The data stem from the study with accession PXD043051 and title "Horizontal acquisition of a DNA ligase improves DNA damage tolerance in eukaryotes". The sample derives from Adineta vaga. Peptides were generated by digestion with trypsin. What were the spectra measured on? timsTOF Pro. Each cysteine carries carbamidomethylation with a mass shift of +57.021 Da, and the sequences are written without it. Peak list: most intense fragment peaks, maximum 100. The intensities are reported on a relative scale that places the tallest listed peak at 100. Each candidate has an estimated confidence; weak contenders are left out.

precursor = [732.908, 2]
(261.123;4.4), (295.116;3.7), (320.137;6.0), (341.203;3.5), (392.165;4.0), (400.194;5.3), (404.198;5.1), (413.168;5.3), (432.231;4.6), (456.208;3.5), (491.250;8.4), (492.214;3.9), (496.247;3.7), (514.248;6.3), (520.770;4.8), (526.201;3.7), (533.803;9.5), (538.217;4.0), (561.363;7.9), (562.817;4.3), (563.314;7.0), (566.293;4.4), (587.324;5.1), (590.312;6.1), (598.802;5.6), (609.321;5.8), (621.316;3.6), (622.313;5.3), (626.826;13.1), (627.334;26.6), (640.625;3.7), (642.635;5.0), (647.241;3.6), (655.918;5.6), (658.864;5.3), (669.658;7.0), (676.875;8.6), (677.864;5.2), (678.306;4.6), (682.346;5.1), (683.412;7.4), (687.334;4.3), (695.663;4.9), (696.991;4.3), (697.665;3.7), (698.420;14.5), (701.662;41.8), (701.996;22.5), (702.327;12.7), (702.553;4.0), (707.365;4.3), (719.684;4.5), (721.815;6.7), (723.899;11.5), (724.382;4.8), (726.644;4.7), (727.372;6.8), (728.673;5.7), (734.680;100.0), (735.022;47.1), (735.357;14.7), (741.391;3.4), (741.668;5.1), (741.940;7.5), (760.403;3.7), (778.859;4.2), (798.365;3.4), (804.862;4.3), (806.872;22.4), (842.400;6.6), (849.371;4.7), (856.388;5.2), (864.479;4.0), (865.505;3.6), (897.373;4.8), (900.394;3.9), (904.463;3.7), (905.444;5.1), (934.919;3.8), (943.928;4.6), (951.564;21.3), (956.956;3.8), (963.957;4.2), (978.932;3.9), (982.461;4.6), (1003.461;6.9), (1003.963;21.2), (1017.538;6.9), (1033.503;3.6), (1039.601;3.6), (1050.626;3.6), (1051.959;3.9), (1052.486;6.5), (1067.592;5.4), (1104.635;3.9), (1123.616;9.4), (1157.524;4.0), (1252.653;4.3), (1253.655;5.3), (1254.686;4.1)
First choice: LVEGDGPVHLITSK - 90%
Theoretical neutral mass: 1463.7984 Da
Cleavages seen: 7 of 13
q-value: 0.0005
Observed mass: 1463.801 Da
Matched peaks: 496.25 -> b(5)-H2O | 514.25 -> b(5) | 533.80 -> y(10) 2+ | 561.36 -> y(5) | 626.83 -> y(12) 2+ | 698.42 -> y(6) | 723.90 -> precursor-H2O 2+ | 724.38 -> precursor-NH3 2+ | 904.46 -> b(9) | 951.56 -> y(9) | 1017.54 -> b(10) | 1123.62 -> y(11) | 1252.65 -> y(12) | 1253.66 -> y(12) iso1